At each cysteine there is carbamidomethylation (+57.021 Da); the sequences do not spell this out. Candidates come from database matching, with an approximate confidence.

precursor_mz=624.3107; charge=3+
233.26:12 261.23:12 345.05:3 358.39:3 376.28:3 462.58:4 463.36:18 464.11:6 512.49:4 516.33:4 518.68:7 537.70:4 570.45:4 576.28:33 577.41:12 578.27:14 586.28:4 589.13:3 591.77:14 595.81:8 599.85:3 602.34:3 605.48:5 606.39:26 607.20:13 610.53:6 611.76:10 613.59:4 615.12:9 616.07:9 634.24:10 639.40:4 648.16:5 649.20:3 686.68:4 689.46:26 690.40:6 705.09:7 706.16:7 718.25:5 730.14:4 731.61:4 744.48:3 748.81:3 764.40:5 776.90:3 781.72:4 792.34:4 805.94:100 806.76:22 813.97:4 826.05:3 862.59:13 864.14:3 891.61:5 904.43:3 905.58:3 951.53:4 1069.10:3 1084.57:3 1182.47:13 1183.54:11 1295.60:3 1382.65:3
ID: FLDDHPGGDEVLLSATGK
Certainty: medium, 70%
Close rivals: FLDEHPGGDDVILSATGK (very low, 15%)
Precursor neutral mass: 1869.910 Da
Identified fragments for the leading candidate: 233.26 is a2 | 261.23 is b2 | 463.36 is y5 | 576.28 is y6 | 577.41 is y6 isotope | 591.77 is b11^2 | 689.46 is y7 | 690.40 is y7 isotope | 705.09 is b13^2 | 764.40 is b7-H2O | 805.94 is y16^2 | 862.59 is y17^2 | 1182.47 is b11 | 1183.54 is b11 isotope | 1295.60 is b12

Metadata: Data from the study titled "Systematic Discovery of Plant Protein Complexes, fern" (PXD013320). The origin of the sample is Ceratopteris richardii. Sample conditions: run type: fraction series; material: frond extract; extract: native extract, size exclusion chromatography. Peptides were generated by digestion with trypsin. Mass spectrometer used: Orbitrap Fusion. Fragment masses are of low resolution, good to about 0.5 m/z.